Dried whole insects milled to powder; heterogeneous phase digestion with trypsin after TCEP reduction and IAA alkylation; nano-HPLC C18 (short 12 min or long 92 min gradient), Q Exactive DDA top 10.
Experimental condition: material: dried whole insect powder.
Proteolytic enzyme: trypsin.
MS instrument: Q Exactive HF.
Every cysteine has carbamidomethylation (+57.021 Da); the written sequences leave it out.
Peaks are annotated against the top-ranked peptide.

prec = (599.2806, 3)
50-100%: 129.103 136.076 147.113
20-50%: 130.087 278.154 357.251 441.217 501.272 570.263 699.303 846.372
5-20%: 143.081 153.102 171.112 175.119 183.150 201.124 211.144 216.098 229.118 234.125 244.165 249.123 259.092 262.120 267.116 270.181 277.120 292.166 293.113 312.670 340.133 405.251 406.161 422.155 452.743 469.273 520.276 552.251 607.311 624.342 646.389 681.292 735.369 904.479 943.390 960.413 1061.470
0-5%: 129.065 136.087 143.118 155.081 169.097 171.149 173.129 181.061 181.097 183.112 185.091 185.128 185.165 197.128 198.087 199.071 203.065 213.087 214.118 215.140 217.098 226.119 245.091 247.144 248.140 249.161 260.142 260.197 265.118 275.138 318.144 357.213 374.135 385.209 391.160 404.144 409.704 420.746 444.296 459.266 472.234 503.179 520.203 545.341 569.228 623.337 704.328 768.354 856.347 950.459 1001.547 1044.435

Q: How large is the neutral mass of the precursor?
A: (m/z − 1.00728) × 3 = 1794.820 Da.

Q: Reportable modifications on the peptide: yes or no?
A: None.

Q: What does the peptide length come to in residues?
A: 14 residues long.

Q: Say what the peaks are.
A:
  147.113 y1
  278.154 y2
  441.217 y3
  570.263 y4
  699.303 y5
  846.372 y6
  960.413 y7
  1061.470 y8
  292.166 b2
  405.251 b3
  520.276 b4
  607.311 b5
  735.369 b6
  950.459 b8
  129.103 y1-H2O
  130.087 y1-NH3
  260.142 y2-H2O
  552.251 y4-H2O
  277.120 y4-NH3++
  681.292 y5-H2O
  943.390 y7-NH3
  1044.435 y8-NH3
  275.138 b2-NH3
  409.704 b7-H2O++
  198.087 internal-SQ-H2O
  201.124 internal-LD-CO
  203.065 internal-DS
  216.098 internal-SQ
  229.118 internal-LD
  234.125 internal-NF-CO
  259.092 internal-EE
  262.120 internal-NF
  265.118 internal-EY-CO
  293.113 internal-EY
  357.213 internal-KLD
  391.160 internal-NFE
  404.144 internal-EEY-H2O
  406.161 internal-FEE
  422.155 internal-EEY
  520.203 internal-NFEE
  569.228 internal-FEEY
  136.076 Y immonium

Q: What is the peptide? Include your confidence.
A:
1. YKLDSQTNFEEYMK (99%)

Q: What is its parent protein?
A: Fatty acid-binding protein, muscle (P41509, Locusta migratoria), residues 10 to 23 (shared; other genes: 1).

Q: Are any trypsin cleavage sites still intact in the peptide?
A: missed=1; after K2.

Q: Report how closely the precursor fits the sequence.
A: Against the calculated m/z of 599.2784, the error is +3.6 ppm.